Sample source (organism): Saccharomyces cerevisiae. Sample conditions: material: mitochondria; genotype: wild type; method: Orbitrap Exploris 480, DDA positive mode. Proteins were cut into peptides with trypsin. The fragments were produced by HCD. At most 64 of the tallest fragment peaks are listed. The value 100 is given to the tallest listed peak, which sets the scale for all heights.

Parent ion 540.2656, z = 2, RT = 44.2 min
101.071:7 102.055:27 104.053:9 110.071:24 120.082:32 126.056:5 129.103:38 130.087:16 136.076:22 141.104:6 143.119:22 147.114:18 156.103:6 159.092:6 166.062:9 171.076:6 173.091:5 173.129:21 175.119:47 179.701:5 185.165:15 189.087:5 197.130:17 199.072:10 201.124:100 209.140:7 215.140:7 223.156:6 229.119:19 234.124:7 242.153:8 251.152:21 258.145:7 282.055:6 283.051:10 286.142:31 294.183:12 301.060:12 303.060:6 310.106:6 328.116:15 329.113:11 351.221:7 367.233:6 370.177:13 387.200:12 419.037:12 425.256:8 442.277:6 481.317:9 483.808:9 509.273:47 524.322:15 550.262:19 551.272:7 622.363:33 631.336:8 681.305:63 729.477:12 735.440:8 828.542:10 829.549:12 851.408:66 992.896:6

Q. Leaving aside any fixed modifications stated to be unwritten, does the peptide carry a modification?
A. None to report.

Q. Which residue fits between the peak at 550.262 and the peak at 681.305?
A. The peaks are 131.043 apart, matching methionine (M) with residue mass 131.040.

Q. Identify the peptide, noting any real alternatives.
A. DIGIMYPDR
Probability correct: 0.99
Could also be: none in contention

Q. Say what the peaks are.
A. 201.124 is a2, 851.408 is y7, 681.305 is y5, 175.119 is y1, 286.142 is b3, 136.076 is imm Y, 229.119 is b2, 550.262 is y4, 370.177 is y3-NH3, 387.200 is y3, 104.053 is imm M, 258.145 is a3